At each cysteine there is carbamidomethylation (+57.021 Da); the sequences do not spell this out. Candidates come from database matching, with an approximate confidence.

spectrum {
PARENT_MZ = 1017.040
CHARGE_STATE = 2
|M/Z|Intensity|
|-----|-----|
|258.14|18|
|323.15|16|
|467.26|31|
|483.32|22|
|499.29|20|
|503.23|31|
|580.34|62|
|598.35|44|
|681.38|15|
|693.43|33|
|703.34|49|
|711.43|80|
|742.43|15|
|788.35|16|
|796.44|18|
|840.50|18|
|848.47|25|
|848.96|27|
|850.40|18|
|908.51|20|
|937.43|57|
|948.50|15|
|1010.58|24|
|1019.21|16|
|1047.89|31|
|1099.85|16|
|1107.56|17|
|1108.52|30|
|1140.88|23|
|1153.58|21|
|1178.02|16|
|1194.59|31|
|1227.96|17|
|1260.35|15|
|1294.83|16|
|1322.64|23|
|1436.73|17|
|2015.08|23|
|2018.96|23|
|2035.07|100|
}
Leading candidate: VGAVASLIQSVASFSIYSPH
Certainty: strong
PTMs: none
Calculated monoisotopic mass: 2032.0629 Da
Backbone bonds with an ion: 8 of 19
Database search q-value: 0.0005
Taxon: Mus musculus
Observed mass: 2032.065 Da
Termini: one end was not made by the enzyme
Order not fixed by the main ion series: V1-L7, V11-A12, S15-I16, Y17-H20
Explained peaks:
503.23,y4+
703.34,y6+
850.40,y7+
937.43,y8+
1107.56,y10+
1194.59,y11+
1322.64,y12+
598.35,b7+
711.43,b8+
467.26,b6-H2O+
580.34,b7-H2O+
693.43,b8-H2O+
908.51,b10-H2O+

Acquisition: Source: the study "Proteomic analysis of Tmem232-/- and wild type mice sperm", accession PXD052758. Organism: Mus musculus. Digestion of the proteins employed trypsin. Run on timsTOF Pro. These are deconvoluted peaks, so an ion of higher charge, the precursor included, can appear at its 1+ m/z.